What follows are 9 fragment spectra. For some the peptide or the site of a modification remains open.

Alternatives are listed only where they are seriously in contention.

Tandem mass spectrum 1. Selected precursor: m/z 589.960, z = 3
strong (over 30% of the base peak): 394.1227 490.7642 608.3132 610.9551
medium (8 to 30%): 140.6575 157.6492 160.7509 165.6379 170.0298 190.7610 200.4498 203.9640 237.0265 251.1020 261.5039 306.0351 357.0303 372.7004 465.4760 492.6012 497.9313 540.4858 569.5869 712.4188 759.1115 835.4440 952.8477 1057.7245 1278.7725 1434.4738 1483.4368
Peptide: DYDVAALANNLSQAFR (prob. 0.60); or something unlisted (prob. 0.40)
Assignments: 608.3132 -> y5; 835.4440 -> y7; 394.1227 -> b3; 251.1020 -> a2

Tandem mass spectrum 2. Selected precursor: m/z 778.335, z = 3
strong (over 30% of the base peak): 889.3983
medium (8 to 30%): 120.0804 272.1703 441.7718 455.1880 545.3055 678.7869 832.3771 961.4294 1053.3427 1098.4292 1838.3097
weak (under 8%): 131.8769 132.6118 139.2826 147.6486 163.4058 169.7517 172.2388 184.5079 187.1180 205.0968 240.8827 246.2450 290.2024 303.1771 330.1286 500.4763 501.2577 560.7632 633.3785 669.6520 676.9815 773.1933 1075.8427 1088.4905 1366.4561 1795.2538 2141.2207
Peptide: GGDPGAAGAEEGEFGAAGGDDLEAGR (prob. 0.90)
Assignments: 303.1771 -> y3; 545.3055 -> y5; 832.3771 -> y8; 889.3983 -> y9; 1088.4905 -> y12; 455.1880 -> b6; 1098.4292 -> b13; 205.0968 -> int(FG); 330.1286 -> int(AEE); 120.0804 -> imm(F)

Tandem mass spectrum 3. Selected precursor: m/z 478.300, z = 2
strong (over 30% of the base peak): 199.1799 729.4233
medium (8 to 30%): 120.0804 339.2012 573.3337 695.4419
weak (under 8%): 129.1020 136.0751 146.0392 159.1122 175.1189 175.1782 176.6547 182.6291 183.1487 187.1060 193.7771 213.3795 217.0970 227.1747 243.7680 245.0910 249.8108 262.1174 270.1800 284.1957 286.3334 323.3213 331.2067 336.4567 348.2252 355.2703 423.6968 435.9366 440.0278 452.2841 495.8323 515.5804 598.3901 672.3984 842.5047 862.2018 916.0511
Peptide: LIGVLEGVR (prob. 0.99)
Assignments: 175.1189 -> y1; 331.2067 -> y3; 573.3337 -> y5; 672.3984 -> y6; 729.4233 -> y7; 842.5047 -> y8; 227.1747 -> b2; 284.1957 -> b3; 199.1799 -> a2; 270.1800 -> int(IGV)

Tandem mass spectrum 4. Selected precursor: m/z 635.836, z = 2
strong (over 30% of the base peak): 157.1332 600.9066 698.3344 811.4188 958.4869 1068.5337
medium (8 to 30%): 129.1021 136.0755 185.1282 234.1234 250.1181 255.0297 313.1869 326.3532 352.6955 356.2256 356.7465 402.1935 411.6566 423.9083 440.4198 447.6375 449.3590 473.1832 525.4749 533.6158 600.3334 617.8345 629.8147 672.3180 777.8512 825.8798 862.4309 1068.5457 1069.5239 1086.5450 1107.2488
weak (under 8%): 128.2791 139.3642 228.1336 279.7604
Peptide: ALQFLETYGTK (prob. 0.90)
Assignments: 698.3344 -> y6; 811.4188 -> y7; 958.4869 -> y8; 1086.5450 -> y9; 185.1282 -> b2; 313.1869 -> b3; 129.1021 -> y1-H2O; 1068.5337 -> y9-H2O; 1069.5239 -> y9-NH3; 157.1332 -> a2; 136.0755 -> imm(Y)

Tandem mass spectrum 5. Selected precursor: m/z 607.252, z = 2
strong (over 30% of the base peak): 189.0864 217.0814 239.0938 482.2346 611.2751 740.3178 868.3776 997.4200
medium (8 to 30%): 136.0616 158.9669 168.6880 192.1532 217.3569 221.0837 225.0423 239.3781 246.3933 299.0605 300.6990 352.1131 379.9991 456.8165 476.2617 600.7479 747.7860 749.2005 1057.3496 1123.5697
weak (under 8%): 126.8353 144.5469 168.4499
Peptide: SEEQEEGSYR (prob. 0.99)
Assignments: 482.2346 -> y4; 611.2751 -> y5; 740.3178 -> y6; 868.3776 -> y7; 997.4200 -> y8; 217.0814 -> b2; 189.0864 -> a2

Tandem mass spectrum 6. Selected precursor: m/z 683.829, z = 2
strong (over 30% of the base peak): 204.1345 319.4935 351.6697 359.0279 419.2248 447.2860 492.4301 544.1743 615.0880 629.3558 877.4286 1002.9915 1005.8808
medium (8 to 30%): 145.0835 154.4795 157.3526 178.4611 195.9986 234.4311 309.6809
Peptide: ITQM[Oxidation]EESISQGK (prob. 0.90)
Assignments: 204.1345 -> y2; 419.2248 -> y4; 877.4286 -> y8

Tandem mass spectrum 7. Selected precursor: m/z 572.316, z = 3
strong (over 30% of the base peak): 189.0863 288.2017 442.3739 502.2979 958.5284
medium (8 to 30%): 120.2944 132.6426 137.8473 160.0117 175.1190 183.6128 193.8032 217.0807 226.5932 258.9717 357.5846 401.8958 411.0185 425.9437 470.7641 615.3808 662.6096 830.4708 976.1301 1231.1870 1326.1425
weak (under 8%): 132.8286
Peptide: SEVTQLVQTNIVDLR (prob. 0.99)
Assignments: 175.1190 -> y1; 288.2017 -> y2; 502.2979 -> y4; 615.3808 -> y5; 830.4708 -> y7; 958.5284 -> y8; 217.0807 -> b2; 470.7641 -> y8-H2O^2; 189.0863 -> a2

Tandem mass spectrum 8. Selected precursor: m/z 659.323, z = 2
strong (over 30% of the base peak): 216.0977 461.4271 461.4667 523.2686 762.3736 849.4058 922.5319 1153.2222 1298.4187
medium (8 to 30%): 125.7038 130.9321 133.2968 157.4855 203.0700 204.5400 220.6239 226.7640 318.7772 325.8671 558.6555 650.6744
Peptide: NTGPVSTQAASER (prob. 0.90)
Assignments: 762.3736 -> y7; 849.4058 -> y8; 523.2686 -> y10^2; 216.0977 -> b2

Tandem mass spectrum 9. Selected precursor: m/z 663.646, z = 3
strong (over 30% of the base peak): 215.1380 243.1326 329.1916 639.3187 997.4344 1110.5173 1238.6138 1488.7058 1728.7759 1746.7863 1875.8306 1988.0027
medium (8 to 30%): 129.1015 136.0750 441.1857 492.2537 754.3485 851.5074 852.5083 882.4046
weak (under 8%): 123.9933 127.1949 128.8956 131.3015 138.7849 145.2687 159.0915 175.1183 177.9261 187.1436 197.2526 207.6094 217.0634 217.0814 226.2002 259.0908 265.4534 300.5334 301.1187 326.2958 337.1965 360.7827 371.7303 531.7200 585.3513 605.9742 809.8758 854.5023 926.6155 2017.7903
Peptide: LEEESYKLDQDFYPGR (prob. 0.99)
Assignments: 175.1183 -> y1; 329.1916 -> y3; 492.2537 -> y4; 639.3187 -> y5; 754.3485 -> y6; 882.4046 -> y7; 997.4344 -> y8; 1110.5173 -> y9; 1238.6138 -> y10; 1488.7058 -> y12; 1746.7863 -> y14; 1875.8306 -> y15; 243.1326 -> b2; 1728.7759 -> y14-H2O; 215.1380 -> a2; 217.0814 -> int(ES); 259.0908 -> int(EE); 136.0750 -> imm(Y)

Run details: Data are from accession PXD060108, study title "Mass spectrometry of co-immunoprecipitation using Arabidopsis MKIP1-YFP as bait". The material is from Arabidopsis thaliana. The protease here was trypsin. MS/MS acquired on Q Exactive. Multiply charged fragments may be listed at their singly charged m/z, since the data were charge-deconvoluted.